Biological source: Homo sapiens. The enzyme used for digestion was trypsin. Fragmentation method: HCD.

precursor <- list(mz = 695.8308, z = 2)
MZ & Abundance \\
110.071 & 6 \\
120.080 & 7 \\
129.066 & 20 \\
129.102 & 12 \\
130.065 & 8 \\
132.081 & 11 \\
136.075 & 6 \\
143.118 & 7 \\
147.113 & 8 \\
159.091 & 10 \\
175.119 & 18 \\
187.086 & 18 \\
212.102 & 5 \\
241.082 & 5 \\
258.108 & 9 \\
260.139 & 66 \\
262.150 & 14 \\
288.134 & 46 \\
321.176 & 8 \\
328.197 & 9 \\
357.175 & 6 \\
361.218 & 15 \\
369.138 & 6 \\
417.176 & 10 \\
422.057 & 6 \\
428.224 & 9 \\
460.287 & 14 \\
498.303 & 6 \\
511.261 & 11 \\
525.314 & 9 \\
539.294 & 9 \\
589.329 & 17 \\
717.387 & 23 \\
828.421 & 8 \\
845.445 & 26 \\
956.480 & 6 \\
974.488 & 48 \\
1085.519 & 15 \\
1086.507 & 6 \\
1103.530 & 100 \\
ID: TWEQ[+0.9840]QQEVVSR
Assignment confidence: firm
Theoretical neutral mass: 1389.6525 Da
Share of listed intensity explained: 71%
Fragment annotation: {"1103.53": "y9+", "260.14": "a2+", "974.49": "y8+", "288.13": "b2+", "845.45": "y7+", "717.39": "y6+", "175.12": "y1+", "589.33": "y5+", "1085.52": "y9-H2O+", "361.22": "y3+", "460.29": "y4+", "262.15": "y2+", "159.09": "immonium W", "417.18": "b3+", "258.11": "internal Q[+0.9840]Q", "828.42": "y7-NH3+", "1086.51": "y9-NH3+", "956.48": "y8-H2O+", "357.18": "internal QEV"}